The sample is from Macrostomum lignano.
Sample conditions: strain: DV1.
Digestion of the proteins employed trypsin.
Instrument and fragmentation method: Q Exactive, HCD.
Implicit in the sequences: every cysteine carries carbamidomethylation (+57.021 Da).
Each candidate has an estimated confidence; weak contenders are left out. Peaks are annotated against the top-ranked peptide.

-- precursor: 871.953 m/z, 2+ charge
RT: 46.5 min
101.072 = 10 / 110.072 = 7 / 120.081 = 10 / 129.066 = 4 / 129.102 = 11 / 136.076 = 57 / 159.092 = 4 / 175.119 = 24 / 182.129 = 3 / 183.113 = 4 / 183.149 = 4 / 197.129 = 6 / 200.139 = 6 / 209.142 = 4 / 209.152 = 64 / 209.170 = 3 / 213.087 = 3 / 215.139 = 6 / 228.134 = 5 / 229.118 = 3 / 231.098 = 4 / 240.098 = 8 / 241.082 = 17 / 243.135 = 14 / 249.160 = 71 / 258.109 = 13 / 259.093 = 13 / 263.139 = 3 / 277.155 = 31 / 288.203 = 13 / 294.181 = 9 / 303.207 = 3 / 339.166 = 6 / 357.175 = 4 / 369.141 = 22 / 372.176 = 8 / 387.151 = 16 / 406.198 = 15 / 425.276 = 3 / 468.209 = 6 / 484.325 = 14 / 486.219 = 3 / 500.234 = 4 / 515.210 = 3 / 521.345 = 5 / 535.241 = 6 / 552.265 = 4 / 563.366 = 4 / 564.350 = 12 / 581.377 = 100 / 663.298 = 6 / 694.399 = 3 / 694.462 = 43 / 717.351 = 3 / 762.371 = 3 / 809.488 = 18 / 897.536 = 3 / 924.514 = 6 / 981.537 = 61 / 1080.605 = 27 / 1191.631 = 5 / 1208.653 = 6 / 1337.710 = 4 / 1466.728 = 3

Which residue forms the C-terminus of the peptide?
It is arginine (R).

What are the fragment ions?
175.119 [y1 +R] | 288.203 [y2 +L] | 484.325 [y4 +PV] | 581.377 [y5 +P] | 694.462 [y6 +I] | 809.488 [y7 +D] | 924.514 [y8 +D] | 981.537 [y9 +G] | 1080.605 [y10 +V] | 1337.710 [y12 +EQ] | 277.155 [b2 +YL] | 406.198 [b3 +E] | 535.241 [b4 +E] | 663.298 [b5 +Q] | 762.371 [b6 +V] | 564.350 [y5-NH3] | 1191.631 [y11-NH3] | 249.160 [a2] | 197.129 [int. PV] | 200.139 [int. QV-CO] | 215.139 [int. LE-CO] | 228.134 [int. QV] | 229.118 [int. DI] | 231.098 [int. EE-CO] | 240.098 [int. EQ-H2O] | 241.082 [int. EE-H2O] | 243.135 [int. LE] | 258.109 [int. EQ] | 259.093 [int. EE] | 294.181 [int. PPV] | 339.166 [int. EQV-H2O] | 357.175 [int. EQV] | 369.141 [int. EEQ-H2O] | 372.176 [int. LEE] | 387.151 [int. EEQ] | 486.219 [int. EEQV] | 500.234 [int. LEEQ] | 101.072 [immonium Q] | 136.076 [immonium Y]

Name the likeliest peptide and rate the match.
YLEEQVGDDIPPVLR
Match probability: 0.99

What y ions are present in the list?
y1, y2, y4, y5, y6, y7, y8, y9, y10 and y12.

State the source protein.
Uncharacterized protein (BOX15_Mlig007627g1, A0A267ENW8), residues 605 to 619; the same sequence is also encoded elsewhere (other genes: 2).